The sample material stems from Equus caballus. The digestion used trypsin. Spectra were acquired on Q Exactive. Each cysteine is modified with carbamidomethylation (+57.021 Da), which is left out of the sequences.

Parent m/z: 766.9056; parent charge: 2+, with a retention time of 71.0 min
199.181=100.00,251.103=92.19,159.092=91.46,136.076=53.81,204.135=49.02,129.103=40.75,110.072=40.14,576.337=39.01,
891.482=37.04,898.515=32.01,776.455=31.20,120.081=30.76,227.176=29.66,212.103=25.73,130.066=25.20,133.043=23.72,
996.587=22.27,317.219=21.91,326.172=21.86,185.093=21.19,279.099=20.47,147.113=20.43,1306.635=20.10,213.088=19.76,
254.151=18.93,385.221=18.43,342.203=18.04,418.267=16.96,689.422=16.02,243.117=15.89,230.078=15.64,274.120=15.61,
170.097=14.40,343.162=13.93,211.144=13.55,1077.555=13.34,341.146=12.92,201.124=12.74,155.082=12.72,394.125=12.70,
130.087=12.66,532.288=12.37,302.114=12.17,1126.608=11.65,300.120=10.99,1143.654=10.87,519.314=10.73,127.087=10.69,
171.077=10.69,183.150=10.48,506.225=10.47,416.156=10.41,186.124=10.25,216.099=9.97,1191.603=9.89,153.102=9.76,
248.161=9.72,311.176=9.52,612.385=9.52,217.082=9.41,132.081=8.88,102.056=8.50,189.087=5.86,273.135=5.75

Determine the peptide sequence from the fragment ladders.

Precursor m/z = 766.9056, charge = 2+, neutral mass = 1531.797 Da.

y series read C-terminus first; origin at water plus a proton (19.018):
y1 147.113: +128.095 = K
y2 204.135: +57.022 = G
y3 317.219: +113.084 = L/I
y4 418.267: +101.048 = T
y5 519.314: +101.047 = T
y6 576.337: +57.023 = G
y7 689.422: +113.085 = L/I
y8 776.455: +87.033 = S
y9 891.482: +115.027 = D
y10 1077.555: +186.073 = W
y11 1191.603: +114.048 = N
y12 1306.635: +115.032 = D
Mass difference, last y ion to MH+: 226.17 = a gap consistent with L/I + L/I

With a proton (1.007) as the starting point, the b ladder from the N-terminus reads:
b2 227.176: +226.169 = a gap consistent with L/I + L/I
b3 342.203: +115.027 = D

So far the sequence reads [gap 226.169]DNWDSLGTTLGK, with masses in place of the unread parts. Any L could be I.

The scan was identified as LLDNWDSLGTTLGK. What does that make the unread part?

226.169 = LL (calculated 226.168)
Its calculated mass is 1531.788 Da, and the precursor gives 1531.797.

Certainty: secure, 99%
Peak assignments: y1 +K at 147.113, y2 +G at 204.135, y3 +L at 317.219, y4 +T at 418.267, y5 +T at 519.314, y6 +G at 576.337, y7 +L at 689.422, y8 +S at 776.455, y9 +D at 891.482, y10 +W at 1077.555, y11 +N at 1191.603, y12 +D at 1306.635, b2 +LL at 227.176, b3 +D at 342.203, y1-18 at 129.103, y1-17 at 130.087, y2-18 at 186.124, a2 at 199.181, int(LDN) at 343.162, int(DNW) at 416.156, W immonium at 159.092